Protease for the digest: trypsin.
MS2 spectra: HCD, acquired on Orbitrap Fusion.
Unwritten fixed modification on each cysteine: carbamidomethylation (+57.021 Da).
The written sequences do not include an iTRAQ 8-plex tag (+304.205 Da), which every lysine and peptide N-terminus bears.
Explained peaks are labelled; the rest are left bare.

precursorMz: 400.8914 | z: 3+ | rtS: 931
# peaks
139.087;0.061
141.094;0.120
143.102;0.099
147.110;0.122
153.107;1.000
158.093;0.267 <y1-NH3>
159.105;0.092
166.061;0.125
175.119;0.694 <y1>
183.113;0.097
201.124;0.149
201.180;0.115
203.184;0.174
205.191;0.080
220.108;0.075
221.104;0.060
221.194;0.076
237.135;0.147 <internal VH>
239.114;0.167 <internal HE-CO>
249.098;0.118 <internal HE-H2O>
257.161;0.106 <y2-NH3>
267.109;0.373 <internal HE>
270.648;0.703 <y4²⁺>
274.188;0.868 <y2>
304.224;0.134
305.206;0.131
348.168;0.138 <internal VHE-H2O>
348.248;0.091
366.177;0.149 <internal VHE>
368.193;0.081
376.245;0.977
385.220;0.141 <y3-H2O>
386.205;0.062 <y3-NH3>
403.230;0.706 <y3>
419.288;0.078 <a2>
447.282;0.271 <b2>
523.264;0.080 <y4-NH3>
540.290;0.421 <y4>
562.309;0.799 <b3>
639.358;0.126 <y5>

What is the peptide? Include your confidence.
AADVHEVR, firm, 99%

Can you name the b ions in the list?
b2 and b3.

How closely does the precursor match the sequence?
Since the calculated m/z is 400.8928, the error works out to -3.5 ppm.

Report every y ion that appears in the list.
y1, y2, y3, y4 and y5.